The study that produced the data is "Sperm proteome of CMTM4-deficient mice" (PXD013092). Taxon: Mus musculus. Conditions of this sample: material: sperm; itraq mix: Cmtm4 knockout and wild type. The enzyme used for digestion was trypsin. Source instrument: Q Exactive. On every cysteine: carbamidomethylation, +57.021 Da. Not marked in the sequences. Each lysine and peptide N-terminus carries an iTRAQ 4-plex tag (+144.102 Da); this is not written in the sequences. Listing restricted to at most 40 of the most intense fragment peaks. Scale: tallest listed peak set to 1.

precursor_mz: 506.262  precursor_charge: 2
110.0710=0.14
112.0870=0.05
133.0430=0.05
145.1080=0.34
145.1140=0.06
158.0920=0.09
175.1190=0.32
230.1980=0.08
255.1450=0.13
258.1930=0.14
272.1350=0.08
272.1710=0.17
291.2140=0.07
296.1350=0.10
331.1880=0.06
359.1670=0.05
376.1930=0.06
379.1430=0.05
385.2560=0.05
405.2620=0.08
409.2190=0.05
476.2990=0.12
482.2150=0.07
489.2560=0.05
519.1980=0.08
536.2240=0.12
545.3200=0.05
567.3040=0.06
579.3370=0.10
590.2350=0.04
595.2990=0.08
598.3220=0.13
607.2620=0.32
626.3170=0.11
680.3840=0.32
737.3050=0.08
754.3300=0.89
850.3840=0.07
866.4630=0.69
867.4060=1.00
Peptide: LFACSNR - 99%
Modifications: only the fixed ones
Elemental formula: C40[13C]3H70N13[15N]O12S
Backbone bonds with an ion: 5 of 6
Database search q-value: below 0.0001
Protein: Gelsolin (Gsn, P13020)
Residues: 667-673
Measured neutral mass: 1010.509 Da
Stretches of unproven order: S5-N6
What each peak is:
110.0710=0.14 <?>
112.0870=0.05 <imm R-NH3>
133.0430=0.05 <imm C(cam)>
145.1080=0.34 <cleaved tag>
145.1140=0.06 <?>
158.0920=0.09 <y1-NH3+>
175.1190=0.32 <y1+>
230.1980=0.08 <a1+>
255.1450=0.13 <?>
258.1930=0.14 <b1+>
272.1350=0.08 <y2-NH3+>
272.1710=0.17 <?>
291.2140=0.07 <?>
296.1350=0.10 <?>
331.1880=0.06 <?>
359.1670=0.05 <y3-NH3+>
376.1930=0.06 <y3+>
379.1430=0.05 <internal-FAC>
385.2560=0.05 <?>
405.2620=0.08 <b2+>
409.2190=0.05 <?>
476.2990=0.12 <b3+>
482.2150=0.07 <?>
489.2560=0.05 <?>
519.1980=0.08 <y4-NH3+>
536.2240=0.12 <y4+>
545.3200=0.05 <?>
567.3040=0.06 <?>
579.3370=0.10 <?>
590.2350=0.04 <y5-NH3+>
595.2990=0.08 <?>
598.3220=0.13 <?>
607.2620=0.32 <y5+>
626.3170=0.11 <?>
680.3840=0.32 <?>
737.3050=0.08 <y6-NH3+>
754.3300=0.89 <y6+>
850.3840=0.07 <?>
866.4630=0.69 <?>
867.4060=1.00 <?>